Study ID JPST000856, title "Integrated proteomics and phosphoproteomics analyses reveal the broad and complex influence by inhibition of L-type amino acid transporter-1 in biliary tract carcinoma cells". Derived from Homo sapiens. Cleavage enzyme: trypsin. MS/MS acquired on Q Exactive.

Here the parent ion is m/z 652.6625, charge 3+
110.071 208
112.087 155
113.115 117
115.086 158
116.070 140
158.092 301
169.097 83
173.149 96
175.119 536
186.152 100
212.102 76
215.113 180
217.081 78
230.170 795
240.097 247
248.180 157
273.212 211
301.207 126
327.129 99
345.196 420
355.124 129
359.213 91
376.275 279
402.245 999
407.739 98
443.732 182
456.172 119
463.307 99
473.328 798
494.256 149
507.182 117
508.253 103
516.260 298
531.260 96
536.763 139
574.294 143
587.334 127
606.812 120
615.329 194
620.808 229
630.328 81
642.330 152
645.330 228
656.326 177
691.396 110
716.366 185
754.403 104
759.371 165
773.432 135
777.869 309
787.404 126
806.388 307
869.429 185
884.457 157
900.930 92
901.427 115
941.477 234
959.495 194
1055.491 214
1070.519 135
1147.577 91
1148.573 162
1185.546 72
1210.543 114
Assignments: {"175.12": "y1 +R", "402.25": "y4 +GLG", "574.29": "y6 +GD", "645.33": "y7 +A", "716.37": "y8 +A", "787.40": "y9 +A", "884.46": "y10 +P", "941.48": "y11 +G", "1070.52": "y12 +E", "1185.55": "y13 +D", "345.20": "b1 +[TMT6plex]-D", "516.26": "b4 +GGG", "615.33": "b5 +V", "443.73": "b7^2+ +RD", "508.25": "b8^2+ +E", "536.76": "b9^2+ +G", "620.81": "b11^2+ +PA", "656.33": "b12^2+ +A", "777.87": "b15^2+ +AGD", "158.09": "y1-NH3", "215.11": "y2-NH3", "754.40": "b6-NH3", "869.43": "b7-NH3", "1055.49": "b9-NH3", "587.33": "a5", "169.10": "PA internal", "112.09": "Imm-R-NH3", "230.17": "whole tag"}
Sequence: [TMT6plex]-DGGGVRDEGPAAAGDGLGR
Reliability: secure, 99%
Formula: C76[13C]4H131N26[15N]O30; Monoisotopic mass: 1954.9660 Da; Share of listed intensity explained: 55%; Bond coverage: 13 of 18; Protein: Solute carrier family 12 member 2 (SLC12A2, P55011); Species: Homo sapiens; Neutral mass: 1954.966 Da